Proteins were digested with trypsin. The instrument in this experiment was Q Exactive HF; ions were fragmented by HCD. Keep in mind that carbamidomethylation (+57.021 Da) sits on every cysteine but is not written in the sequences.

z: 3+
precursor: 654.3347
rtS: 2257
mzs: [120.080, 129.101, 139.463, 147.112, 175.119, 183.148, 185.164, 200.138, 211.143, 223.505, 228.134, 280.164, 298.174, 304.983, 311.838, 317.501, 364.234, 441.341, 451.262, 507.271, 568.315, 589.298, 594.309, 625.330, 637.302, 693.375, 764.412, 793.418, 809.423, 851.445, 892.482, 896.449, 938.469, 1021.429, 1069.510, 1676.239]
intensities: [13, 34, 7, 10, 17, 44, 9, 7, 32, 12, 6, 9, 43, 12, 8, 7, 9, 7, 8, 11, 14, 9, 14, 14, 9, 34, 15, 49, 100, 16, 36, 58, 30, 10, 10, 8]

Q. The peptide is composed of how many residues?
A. 20 residues in total.

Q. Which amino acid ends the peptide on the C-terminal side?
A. Lysine (K)

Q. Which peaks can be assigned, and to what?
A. 147.112 = y1 +K, 507.271 = y5, 594.309 = y6 +S, 693.375 = y7 +V, 764.412 = y8 +A, 851.445 = y9 +S, 938.469 = y10 +S, 1069.510 = y11 +M, 364.234 = b3 +LIH, 451.262 = b4 +S, 625.330 = b6 +SS, 793.418 = b8 +PA, 892.482 = b9 +V, 129.101 = y1-H2O

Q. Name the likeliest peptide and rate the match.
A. LIHSSSPAVMSSAVSTSATK
Match confidence: almost certain

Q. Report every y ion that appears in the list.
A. y1, y5, y6, y7, y8, y9, y10 and y11.

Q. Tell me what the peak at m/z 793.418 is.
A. The ion at m/z 793.418 is b8, corresponding to the first 8 residues (LIHSSSPA), charge 1+.